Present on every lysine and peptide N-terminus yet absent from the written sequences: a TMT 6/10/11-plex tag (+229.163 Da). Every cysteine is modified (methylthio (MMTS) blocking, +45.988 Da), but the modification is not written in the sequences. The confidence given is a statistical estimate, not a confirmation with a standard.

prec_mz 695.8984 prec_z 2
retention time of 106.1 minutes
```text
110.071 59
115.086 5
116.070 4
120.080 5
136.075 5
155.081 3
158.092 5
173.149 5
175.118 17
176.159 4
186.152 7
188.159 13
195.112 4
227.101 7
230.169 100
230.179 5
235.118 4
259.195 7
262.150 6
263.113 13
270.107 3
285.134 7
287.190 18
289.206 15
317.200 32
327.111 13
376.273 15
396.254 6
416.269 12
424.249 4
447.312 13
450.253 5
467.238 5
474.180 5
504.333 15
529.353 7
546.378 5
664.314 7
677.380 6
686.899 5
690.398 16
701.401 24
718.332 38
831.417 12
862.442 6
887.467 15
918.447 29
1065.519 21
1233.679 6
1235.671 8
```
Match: SVLGDADQK, very high, 99%
Mods: only the fixed ones; Formula: C54[13C]8H105N13[15N]2O20; Bonds covered: 6 of 8; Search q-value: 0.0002; Protein's organism: Rattus norvegicus
Marked peaks: intact tag = 230.169 | a1 = 289.206 | b1 = 317.200 | y1 = 376.273 | b2 = 416.269 | y2 = 504.333 | b3 = 529.353 | precursor-H2O^2 = 686.899 | y4 = 690.398 | b5 = 701.401 | y6 = 862.442 | b7 = 887.467

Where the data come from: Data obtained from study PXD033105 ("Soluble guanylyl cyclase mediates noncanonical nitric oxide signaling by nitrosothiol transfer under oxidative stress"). Species in the dataset: Mus musculus and Rattus norvegicus. The protease here was trypsin. Measurements were performed with Q Exactive HF as the instrument.